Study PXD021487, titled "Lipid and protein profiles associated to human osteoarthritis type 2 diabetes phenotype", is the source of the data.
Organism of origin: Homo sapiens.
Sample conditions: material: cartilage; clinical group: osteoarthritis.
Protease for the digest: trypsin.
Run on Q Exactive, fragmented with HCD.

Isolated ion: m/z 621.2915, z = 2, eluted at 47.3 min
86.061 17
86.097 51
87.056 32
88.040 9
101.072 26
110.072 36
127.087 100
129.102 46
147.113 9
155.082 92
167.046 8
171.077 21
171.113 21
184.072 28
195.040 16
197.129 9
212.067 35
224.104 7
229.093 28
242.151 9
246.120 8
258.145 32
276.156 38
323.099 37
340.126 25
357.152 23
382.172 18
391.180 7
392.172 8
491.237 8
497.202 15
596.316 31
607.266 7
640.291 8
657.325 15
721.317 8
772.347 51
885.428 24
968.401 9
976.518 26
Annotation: 147.113 = y1, 276.156 = y2, 391.180 = y3, 657.325 = y5, 772.347 = y6, 885.428 = y7, 229.093 = b2, 357.152 = b3, 129.102 = y1-H2O, 258.145 = y2-H2O, 640.291 = y5-NH3, 212.067 = b2-NH3, 340.126 = b3-NH3, 87.056 = a1, 242.151 = QI internal, 382.172 = IDH(+15.99) internal, 497.202 = DH(+15.99)ID internal, 86.097 = immonium L/I, 88.040 = immonium D, 101.072 = immonium Q, 110.072 = immonium H
Proposed peptide: NNQIDH(+15.99)IDEK
Confidence in the match: 75%
Observed mass: 1240.568 Da